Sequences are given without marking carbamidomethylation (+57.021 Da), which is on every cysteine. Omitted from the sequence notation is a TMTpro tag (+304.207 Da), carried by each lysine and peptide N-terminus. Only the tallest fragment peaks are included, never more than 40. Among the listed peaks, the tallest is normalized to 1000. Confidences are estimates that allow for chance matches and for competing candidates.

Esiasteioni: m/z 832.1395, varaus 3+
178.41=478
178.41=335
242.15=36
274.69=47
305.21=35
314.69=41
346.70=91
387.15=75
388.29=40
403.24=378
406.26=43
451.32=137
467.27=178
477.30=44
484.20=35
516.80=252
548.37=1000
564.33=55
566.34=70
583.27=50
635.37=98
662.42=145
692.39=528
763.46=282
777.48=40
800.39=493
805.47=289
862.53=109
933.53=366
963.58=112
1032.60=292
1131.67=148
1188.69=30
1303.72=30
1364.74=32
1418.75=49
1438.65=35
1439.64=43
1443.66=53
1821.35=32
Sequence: TASAGIQVVGDDLTVTNPK
Confidence in the match: 0.99
Lower-ranked matches: none
Molecular formula: C96[13C]14H186N24[15N]4O36
Mass error: +1.2 ppm
Backbone bonds with an ion: 18 of 18
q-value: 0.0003
Taxon: Homo sapiens
Observed mass: 2493.397 Da
What each peak is: y1 +K 451.32, y2 +P 548.37, y2++ 274.69, y3 +N 662.42, y4 +T 763.46, y5 +V 862.53, y6 +T 963.58, b1 +T 406.26, b2 +A 477.30, b3 +S 564.33, b4 +A 635.37, b5 +G 692.39, b6 +I 805.47, b7 +Q 933.53, b8 +V 1032.60, b9 +V 1131.67, b10 +G 1188.69, b11 +D 1303.72, b12 +D 1418.75, a6 777.48, internal IQ 242.15, internal VGDD 387.15, intact tag 305.21

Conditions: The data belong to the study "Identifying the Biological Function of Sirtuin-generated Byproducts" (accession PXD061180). Species of origin: Homo sapiens. Sample conditions: strain: HCT116; material: cell lysate; extract: soluble fraction after 48-58 °C heat gradient; multiplexed treatments: water control, O-acetyl-ADP-ribose, ADP-ribose, nicotinamide, NAD, AMP (1 mM each). Digestion enzyme: trypsin. Mass spectrometer Orbitrap Fusion Lumos, fragmentation HCD.